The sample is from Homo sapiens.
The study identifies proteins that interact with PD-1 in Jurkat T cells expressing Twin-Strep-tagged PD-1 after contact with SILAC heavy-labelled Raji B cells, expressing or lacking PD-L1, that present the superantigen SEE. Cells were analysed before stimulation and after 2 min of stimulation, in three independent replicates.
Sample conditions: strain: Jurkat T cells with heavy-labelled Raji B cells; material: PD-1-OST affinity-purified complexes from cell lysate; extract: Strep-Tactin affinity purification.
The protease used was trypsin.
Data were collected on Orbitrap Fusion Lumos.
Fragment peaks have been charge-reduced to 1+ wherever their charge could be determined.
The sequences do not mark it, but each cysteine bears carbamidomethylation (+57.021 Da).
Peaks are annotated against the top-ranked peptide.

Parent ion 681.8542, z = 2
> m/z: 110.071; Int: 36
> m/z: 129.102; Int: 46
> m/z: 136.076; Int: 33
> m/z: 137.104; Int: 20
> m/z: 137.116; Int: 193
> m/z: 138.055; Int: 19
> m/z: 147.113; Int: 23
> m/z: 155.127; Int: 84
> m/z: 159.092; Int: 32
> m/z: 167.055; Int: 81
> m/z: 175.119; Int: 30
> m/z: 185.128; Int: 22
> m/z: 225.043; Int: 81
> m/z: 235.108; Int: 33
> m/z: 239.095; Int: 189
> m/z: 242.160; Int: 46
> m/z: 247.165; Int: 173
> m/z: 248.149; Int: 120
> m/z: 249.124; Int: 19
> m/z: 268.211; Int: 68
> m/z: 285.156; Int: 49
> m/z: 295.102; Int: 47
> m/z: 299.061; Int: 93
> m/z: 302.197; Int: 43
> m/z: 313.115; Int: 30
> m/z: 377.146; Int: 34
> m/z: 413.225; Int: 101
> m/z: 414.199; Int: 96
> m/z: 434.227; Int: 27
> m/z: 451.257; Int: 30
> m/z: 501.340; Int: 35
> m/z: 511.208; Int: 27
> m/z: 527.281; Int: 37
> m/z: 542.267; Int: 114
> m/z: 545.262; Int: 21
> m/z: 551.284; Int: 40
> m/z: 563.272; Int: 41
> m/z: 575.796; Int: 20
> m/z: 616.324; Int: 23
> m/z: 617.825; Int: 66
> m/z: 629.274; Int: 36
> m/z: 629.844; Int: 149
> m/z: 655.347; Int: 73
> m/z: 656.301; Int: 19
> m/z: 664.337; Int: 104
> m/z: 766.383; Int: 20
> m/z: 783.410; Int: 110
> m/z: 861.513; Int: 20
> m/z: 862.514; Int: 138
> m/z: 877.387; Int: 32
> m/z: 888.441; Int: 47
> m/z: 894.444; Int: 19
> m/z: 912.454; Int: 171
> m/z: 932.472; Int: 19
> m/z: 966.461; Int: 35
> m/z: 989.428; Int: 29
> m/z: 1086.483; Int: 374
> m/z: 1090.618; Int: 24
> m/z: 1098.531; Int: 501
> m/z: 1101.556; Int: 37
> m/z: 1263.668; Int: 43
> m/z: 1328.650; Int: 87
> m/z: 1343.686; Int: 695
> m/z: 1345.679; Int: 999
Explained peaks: y_1 (155.127), y_2 (242.160), y_4 (413.225), y_5 (542.267), y_6 (655.347), y_7 (783.410), y_8 (912.454), y_9 (1098.531), y_10^2 (617.825), b_3 (451.257), y_1-H2O (137.116), y_7-NH3 (766.383), y_8-H2O (894.444), b_2-H2O (247.165), b_2-NH3 (248.149), b_3-NH3 (434.227), b_4-NH3 (563.272), b_7-H2O (932.472), int IEGN (414.199), imm(W) (159.092)
Proposed peptide: QK[Label:13C(6)15N(2)]WEQIEGNSK[Label:13C(6)15N(2)] (almost certain, 99%)
Mods: a heavy SILAC label on K2 and a heavy SILAC label on K11 | Chemical formula: C46[13C]12H91N13[15N]4O20 | Matched intensity: 33% | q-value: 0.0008 | Protein's organism: Homo sapiens